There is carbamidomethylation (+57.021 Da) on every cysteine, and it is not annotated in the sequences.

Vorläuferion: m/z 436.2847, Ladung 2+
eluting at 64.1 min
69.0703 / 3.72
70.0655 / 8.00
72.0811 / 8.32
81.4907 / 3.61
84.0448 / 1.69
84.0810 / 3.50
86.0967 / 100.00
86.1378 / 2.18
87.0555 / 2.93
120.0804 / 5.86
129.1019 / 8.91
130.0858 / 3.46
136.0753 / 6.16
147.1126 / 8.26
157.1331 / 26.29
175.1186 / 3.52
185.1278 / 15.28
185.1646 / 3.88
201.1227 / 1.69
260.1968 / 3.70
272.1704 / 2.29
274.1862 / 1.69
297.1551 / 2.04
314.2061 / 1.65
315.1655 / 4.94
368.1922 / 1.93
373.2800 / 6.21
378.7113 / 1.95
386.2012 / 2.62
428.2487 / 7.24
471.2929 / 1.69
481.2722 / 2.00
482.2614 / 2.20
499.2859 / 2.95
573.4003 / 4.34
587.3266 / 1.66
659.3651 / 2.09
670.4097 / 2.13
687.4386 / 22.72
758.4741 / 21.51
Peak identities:
imm(K-NH3)	84.08
imm(L/I)	86.10
imm(N)	87.06
y1-H2O	129.10
y1-NH3	130.09
y1	147.11
a2	157.13
b2	185.13
internal SI	201.12
y2	260.20
internal NSI-H2O	297.16
internal SIL	314.21
internal NSI	315.17
b4-H2O	368.19
y3	373.28
b4	386.20
internal NSIL	428.25
a5	471.29
b5-H2O	481.27
b5-NH3	482.26
b5	499.29
y5	573.40
y6-NH3	670.41
y6	687.44
y7	758.47
Plausible peptides:
* IANSILIK, 99%
Mods: none | Precursor error: +1.1 ppm | Share of listed intensity explained: 82% | Backbone bonds with an ion: 7 of 7

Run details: Recorded for this sample: organism: Loripes orbiculatus with symbionts (Candidatus Thiodiazotropha taylori, Shewanella sp.); material: gill tissue; setting: intertidal seagrass sediment. Protease for the digest: trypsin. Mass spectrometer Q Exactive HF, fragmentation HCD.